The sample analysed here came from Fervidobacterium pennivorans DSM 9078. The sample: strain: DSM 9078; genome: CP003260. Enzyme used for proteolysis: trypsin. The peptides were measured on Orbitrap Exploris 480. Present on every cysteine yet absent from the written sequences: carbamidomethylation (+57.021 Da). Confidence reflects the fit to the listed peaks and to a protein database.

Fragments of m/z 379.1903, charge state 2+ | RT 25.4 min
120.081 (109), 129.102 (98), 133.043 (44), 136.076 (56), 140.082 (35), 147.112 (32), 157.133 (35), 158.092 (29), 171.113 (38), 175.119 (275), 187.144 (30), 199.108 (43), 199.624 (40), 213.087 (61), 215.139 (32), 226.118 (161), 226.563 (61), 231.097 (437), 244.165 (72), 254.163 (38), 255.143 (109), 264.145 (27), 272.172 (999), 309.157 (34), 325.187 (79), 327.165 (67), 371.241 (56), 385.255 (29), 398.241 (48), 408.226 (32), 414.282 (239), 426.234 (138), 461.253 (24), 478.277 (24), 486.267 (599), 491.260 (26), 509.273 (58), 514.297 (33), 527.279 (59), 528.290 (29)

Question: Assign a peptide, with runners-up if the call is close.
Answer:
1. TPQVTPD | 95%

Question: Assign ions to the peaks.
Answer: 171.11 a2, 199.11 b2, 213.09 y2-H2O, 231.10 y2, 309.16 b3-H2O, 325.19 internal PQV, 327.17 b3, 398.24 a4, 408.23 b4-H2O, 426.23 b4, 509.27 b5-H2O, 527.28 b5

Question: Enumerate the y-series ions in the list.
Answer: y2.

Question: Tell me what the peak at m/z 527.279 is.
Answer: Peak at m/z 527.279, assigned b5: the first 5 residues (TPQVT), charge 1+.